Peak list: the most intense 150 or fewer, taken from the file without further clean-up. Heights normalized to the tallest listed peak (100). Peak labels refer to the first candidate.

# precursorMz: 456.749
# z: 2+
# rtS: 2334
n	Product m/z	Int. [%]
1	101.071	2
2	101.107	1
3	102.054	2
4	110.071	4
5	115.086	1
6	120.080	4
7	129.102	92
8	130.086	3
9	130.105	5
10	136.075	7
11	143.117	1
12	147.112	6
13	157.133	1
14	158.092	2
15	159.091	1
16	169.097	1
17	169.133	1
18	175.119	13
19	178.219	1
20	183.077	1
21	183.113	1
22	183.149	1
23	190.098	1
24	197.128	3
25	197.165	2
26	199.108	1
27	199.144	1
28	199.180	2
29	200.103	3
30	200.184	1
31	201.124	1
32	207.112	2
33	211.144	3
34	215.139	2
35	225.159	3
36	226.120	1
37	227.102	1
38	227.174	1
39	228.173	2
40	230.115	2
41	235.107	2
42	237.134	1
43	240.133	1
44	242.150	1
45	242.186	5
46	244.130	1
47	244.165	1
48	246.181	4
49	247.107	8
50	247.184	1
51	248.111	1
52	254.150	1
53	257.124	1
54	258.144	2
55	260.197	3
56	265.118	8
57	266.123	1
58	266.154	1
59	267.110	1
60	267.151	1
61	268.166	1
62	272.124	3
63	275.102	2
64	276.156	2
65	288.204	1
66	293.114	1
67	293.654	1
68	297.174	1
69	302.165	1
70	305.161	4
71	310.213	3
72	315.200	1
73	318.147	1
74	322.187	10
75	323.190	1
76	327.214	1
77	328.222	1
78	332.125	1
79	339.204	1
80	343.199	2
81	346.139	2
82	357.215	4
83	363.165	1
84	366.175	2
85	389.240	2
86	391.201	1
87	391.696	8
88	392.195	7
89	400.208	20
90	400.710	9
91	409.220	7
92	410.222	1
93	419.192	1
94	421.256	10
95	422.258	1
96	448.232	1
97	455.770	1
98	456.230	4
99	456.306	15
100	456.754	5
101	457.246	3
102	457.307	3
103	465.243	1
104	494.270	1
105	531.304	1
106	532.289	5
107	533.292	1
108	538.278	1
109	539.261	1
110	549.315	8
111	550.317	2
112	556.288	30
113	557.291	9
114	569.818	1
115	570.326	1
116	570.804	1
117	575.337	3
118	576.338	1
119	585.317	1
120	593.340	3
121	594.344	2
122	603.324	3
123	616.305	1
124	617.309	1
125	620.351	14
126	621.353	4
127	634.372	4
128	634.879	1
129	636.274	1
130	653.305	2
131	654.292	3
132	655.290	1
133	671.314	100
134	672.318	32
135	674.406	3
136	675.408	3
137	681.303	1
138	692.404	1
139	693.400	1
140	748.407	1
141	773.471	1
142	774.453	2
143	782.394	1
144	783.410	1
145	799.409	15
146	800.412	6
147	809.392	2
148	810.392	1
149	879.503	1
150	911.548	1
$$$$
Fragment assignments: 175.119 y1, 322.187 y2, 409.220 y3, 556.288 y4, 671.314 y5, 799.409 y6, 400.208 y6 2+, 242.186 b2, 357.215 b3, 158.092 y1-NH3, 305.161 y2-NH3, 538.278 y4-H2O, 539.261 y4-NH3, 653.305 y5-H2O, 654.292 y5-NH3, 391.696 y6-NH3 2+, 225.159 b2-NH3, 339.204 b3-H2O, 244.130 b4-NH3 2+, 448.232 prec-NH3 2+, 207.112 internal FS-CO, 235.107 internal FS, 101.107 Imm-K, 120.080 Imm-F, 323.190 y2 iso1, 392.195 y6-NH3 2+ iso1, 400.710 y6 2+ iso1, 410.222 y3 iso1, 557.291 y4 iso1, 655.290 y5-NH3 iso1, 672.318 y5 iso1, 800.412 y6 iso1
Ranking: {"LKDFSFR": 0.99}
Mods: none
Elemental formula: C43H65N11O11
Calculated monoisotopic mass: 911.4865 Da
Stretches of unproven order: none
Another precursor seems to contribute: VKVEHVVSVLEK (3+), giving 147.112 y1, 276.156 y2, 389.240 y3, 575.337 y5, 593.340 b5, 674.406 y6, 692.404 b6, 773.471 y7

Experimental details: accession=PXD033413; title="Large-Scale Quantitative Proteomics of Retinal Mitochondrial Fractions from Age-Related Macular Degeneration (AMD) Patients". Taxonomy: Homo sapiens. Protease: trypsin. Acquisition was done on Orbitrap Fusion Lumos.